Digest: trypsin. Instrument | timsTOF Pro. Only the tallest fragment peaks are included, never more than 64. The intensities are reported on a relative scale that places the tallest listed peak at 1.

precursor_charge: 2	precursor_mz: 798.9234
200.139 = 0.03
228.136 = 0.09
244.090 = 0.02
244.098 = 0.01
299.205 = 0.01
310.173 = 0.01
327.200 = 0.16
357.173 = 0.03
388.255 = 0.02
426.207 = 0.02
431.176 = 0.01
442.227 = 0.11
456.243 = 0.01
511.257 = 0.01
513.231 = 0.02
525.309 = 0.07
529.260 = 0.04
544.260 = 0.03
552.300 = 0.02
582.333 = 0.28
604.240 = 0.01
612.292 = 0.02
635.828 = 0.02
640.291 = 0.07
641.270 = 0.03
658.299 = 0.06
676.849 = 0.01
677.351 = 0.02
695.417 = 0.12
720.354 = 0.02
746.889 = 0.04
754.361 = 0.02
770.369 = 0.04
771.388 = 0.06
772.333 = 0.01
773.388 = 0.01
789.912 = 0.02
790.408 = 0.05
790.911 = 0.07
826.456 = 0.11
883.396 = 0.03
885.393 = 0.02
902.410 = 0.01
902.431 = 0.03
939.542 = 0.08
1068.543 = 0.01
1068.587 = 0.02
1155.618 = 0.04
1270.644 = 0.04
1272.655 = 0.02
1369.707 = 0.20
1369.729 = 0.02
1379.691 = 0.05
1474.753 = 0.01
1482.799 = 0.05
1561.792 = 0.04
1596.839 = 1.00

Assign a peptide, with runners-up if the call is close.
NLVDSEIMIGHLQK (prob. 0.99)

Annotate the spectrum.
ion	m/z
precursor+	1596.839
y5+	582.333
y12+	1369.707
b3+	327.200
y6+	695.417
b4+	442.227
y7+	826.456
b2+	228.136
y8+	939.542
y4+	525.309
b6-H2O+	640.291
precursor-NH3++ M+1	790.911
b6+	658.299
b7+	771.388
precursor-NH3++	790.408
y13+	1482.799
y11+	1270.644
y10+	1155.618
b5+	529.260
b8+	902.431
a2+	200.139
b6-NH3+	641.270
y9+	1068.587
y11++	635.828
b8-NH3+	885.393
precursor-H2O++	789.912
y12-NH3++ M+1	677.351
b7-NH3+	754.361
y3+	388.255
int(VDSE)	431.176
a3+	299.205
b5-H2O+	511.257
y12-NH3++	676.849
b3-NH3+	310.173

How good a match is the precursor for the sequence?
The error is -1.2 ppm, given a calculated m/z of 798.9243.

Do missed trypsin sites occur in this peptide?
No site was missed.

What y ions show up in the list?
y3, y4, y5, y6, y7, y8, y9, y10, y11, y12 and y13.

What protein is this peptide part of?
Ribosomal protein uS12 methylthiotransferase RimO (rimO, B2ULZ9), residues 15 to 28.